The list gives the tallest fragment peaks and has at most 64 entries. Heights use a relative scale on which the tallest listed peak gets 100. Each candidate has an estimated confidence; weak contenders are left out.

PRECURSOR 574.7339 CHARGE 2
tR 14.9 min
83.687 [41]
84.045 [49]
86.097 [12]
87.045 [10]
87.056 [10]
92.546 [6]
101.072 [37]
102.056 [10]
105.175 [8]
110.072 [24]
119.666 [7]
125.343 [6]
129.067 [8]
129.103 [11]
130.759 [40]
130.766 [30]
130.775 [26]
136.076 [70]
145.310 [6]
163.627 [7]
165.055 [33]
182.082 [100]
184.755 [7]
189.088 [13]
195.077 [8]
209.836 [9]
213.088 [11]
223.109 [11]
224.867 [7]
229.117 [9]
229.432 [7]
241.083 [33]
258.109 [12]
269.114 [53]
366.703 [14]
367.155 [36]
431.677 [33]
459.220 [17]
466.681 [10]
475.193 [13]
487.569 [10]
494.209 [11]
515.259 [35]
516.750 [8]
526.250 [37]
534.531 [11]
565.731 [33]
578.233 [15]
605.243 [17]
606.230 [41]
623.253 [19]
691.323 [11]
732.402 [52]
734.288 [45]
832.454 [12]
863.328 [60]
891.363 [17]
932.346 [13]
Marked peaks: 84.045 E-H2O immonium, 87.056 N immonium, 101.072 a1+, 102.056 E immonium, 110.072 H immonium, 136.076 Y immonium, 182.082 y1+, 241.083 b2-NH3+, 258.109 b2+, 269.114 y2+, 367.155 b6-H2O++, 431.677 b7-H2O++, 475.193 b8-H2O++, 494.209 int. NNHQ, 565.731 precursor-H2O++, 605.243 b5-H2O+, 606.230 b5-NH3+, 623.253 b5+, 734.288 b6-NH3+, 863.328 b7-NH3+, 891.363 y7+
Call: QENNHQESY
Assignment confidence: 0.99
Elemental formula: C46H65N15O20
Theoretical neutral mass: 1147.4530 Da
Error: +0.2 ppm
Intensity explained: 55%
Backbone bonds with an ion: 4 of 8
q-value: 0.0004
Source protein: Transcription factor ETV6 (ETV6, P41212)
Protein positions: 225-233
Neutral mass: 1147.453 Da
Order not fixed by the main ion series: Q1-E2, N3-H5, Q6-E7

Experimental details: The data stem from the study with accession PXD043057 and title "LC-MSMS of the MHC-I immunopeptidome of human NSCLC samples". Sample origin: Homo sapiens. The sample: material: lung tumor tissue; clinical group: non-small cell lung carcinoma; extract: MHC class I immunoprecipitation (W6/32), eluted peptides. The spectra come from peptides that were not subjected to protease digestion. Mass spectrometer: orbitrap.